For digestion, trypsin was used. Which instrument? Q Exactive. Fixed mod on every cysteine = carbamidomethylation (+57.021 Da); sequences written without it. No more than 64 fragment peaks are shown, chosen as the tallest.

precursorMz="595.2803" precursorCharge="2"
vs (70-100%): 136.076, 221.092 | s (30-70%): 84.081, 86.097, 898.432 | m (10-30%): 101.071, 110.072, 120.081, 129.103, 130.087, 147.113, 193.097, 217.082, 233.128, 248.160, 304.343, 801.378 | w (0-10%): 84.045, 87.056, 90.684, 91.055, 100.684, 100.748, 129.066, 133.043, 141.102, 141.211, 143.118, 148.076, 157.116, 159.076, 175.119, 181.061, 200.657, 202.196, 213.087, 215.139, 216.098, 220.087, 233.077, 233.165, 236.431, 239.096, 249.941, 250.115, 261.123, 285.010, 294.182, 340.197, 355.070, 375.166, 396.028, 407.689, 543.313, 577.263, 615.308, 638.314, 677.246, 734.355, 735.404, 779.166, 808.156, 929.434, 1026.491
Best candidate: YGAPYNTEFK
Confidence: confident
Mods: none
Formula: C56H76N12O17
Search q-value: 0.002
Observed mass: 1188.546 Da
Residues whose order the peaks leave open: N6-E8
Assignments: immonium E-H2O = 84.045, immonium K-NH3 = 84.081, immonium N = 87.056, internal-GA-CO = 101.071, immonium F = 120.081, internal-GA = 129.066, y1-H2O = 129.103, y1-NH3 = 130.087, immonium Y = 136.076, y1 = 147.113, a2 = 193.097, internal-NT = 216.098, b2 = 221.092, internal-PY-CO = 233.128, internal-PY = 261.123, y2 = 294.182, internal-PYN = 375.166, y5 = 638.314, y6 = 801.378, y7 = 898.432, y9 = 1026.491